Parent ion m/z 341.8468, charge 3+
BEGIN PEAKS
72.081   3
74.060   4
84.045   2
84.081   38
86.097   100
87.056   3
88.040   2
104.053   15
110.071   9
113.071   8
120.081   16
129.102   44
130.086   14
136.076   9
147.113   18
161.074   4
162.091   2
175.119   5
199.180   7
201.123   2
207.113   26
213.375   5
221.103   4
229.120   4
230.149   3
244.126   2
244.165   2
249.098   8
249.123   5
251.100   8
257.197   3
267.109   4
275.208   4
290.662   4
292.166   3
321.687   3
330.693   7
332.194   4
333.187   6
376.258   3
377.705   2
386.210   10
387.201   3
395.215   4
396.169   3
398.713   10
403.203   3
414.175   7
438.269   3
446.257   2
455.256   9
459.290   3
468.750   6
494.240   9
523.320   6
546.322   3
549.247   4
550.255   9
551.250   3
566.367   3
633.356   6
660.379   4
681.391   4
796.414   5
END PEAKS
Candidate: SFEHFTKK (high)
Chemical formula: C48H70N12O13
Monoisotopic mass: 1022.5185 Da
Precursor mass error: +0.0 ppm
Share of listed intensity explained: 43%
Cleavages seen: 7 of 7
Source protein: RNA polymerase sigma-54 factor (SAMN05192540_1713, A0A1H4MRE8)
What each peak is:
| m/z | ion |
|---|---|
| 74.060 | y1++ |
| 84.045 | immonium E-H2O |
| 84.081 | immonium K-NH3 |
| 110.071 | immonium H |
| 120.081 | immonium F |
| 129.102 | y1-H2O |
| 130.086 | y1-NH3 |
| 147.113 | y1 |
| 207.113 | a2 |
| 257.197 | y2-H2O |
| 275.208 | y2 |
| 321.687 | y5-H2O++ |
| 330.693 | y5++ |
| 376.258 | y3 |
| 386.210 | y6-H2O++ |
| 395.215 | y6++ |
| 396.169 | internal FEH-H2O |
| 414.175 | internal FEH |
| 468.750 | y7++ |
| 523.320 | y4 |
| 660.379 | y5 |

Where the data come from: Sample organism: Maribacter sp. MAR_2009_72. Digested with trypsin. Peptides were fragmented with HCD and the spectra were recorded on Q Exactive HF.